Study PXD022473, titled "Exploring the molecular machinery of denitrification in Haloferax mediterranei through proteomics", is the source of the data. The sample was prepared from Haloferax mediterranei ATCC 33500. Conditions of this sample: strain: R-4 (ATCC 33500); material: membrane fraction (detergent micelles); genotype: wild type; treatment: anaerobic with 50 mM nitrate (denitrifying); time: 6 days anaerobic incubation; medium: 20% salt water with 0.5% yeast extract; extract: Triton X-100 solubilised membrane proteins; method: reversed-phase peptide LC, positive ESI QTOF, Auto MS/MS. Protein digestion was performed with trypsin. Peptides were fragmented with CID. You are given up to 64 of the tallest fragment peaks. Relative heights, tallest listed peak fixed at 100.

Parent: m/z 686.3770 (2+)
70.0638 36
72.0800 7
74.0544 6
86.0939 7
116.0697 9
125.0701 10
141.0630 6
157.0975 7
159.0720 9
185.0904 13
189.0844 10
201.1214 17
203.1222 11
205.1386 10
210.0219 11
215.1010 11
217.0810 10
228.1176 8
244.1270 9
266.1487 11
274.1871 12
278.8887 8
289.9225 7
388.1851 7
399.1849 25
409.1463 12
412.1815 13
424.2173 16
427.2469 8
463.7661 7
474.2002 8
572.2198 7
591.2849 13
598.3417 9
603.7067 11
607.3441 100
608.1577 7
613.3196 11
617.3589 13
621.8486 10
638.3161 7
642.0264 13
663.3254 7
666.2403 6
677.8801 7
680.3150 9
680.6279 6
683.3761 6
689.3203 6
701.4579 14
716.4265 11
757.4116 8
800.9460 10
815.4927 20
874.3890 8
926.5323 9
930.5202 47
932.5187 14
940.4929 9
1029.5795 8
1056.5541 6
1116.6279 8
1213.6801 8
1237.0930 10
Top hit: GTPSVDVVETLVR [99%]
Precursor mass error: -0.8 ppm | Explained intensity: 43% | Cleavages seen: 8 of 12 | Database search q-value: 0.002 | Taxon: Haloferax mediterranei | Observed mass: 1370.739 Da
Matched peaks: 70.0638 immonium P | 72.0800 immonium V | 86.0939 immonium L/I | 274.1871 y2 | 399.1849 PSVD internal | 424.2173 b5-H2O | 598.3417 y11-H2O 2+ | 607.3441 y11 2+ | 617.3589 y5 | 638.3161 b7-H2O | 716.4265 y6 | 815.4927 y7 | 930.5202 y8 | 1029.5795 y9 | 1116.6279 y10 | 1213.6801 y11